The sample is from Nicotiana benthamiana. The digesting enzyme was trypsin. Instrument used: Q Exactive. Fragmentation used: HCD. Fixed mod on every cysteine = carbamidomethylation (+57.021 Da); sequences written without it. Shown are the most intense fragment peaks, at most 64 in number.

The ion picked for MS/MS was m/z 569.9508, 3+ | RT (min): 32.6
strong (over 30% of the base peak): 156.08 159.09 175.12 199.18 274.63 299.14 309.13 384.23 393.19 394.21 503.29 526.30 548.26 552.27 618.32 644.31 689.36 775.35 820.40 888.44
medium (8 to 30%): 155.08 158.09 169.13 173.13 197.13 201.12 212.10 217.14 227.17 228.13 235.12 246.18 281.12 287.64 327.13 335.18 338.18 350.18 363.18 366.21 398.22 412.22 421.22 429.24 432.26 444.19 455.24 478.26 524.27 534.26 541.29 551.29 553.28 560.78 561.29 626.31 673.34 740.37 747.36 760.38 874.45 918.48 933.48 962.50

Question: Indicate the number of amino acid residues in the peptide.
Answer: The peptide has 16 residues.

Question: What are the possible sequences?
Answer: GAPHPPSMLMADAWVK
Probability: 0.99
Lower-ranked matches: none

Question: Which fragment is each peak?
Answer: 159.09 immonium W; 246.18 y_2; 335.18 a_4; 363.18 b_4; 432.26 y_3; 444.19 ADAW internal; 503.29 y_4; 618.32 y_5; 626.31 b_7-H2O; 644.31 b_7; 673.34 y_12(2+); 689.36 y_6; 747.36 a_8; 775.35 b_8; 820.40 y_7; 888.44 b_9; 933.48 y_8

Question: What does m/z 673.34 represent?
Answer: m/z 673.34 represents y_12(2+), namely the last 12 residues (PPSMLMADAWVK), charge 2+.

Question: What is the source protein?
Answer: Glycine cleavage system P protein (LOC104243601, A0A1U7YE93, Nicotiana sylvestris), residues 977 to 992; the same sequence is also encoded elsewhere (other genes: 2).

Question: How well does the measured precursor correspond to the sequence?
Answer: Against the calculated m/z of 569.9497, the error is +1.9 ppm.